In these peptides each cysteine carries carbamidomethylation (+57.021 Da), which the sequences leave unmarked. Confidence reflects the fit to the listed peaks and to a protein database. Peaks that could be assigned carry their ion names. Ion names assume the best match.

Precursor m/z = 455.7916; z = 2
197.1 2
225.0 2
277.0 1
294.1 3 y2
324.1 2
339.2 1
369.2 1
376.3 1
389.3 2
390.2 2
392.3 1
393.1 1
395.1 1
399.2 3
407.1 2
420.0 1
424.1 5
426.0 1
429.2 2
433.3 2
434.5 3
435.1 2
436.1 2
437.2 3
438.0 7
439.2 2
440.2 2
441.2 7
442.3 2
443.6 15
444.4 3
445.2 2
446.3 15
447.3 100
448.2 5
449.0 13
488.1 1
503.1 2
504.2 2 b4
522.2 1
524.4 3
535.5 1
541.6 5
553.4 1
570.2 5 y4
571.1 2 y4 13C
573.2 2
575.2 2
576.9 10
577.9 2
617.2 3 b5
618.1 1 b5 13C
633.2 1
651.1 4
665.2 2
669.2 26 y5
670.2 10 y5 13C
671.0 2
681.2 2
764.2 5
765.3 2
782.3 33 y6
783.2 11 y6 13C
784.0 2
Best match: KIVYIFK 99%
Calculated mass: 909.5688 Da | Mass error: -0.1 ppm | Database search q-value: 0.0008

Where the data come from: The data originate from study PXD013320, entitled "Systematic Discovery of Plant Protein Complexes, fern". The sample under study is from Ceratopteris richardii. Proteins were digested with trypsin. These spectra were measured on Orbitrap Fusion. Expect fragment mass errors of up to 0.5 m/z.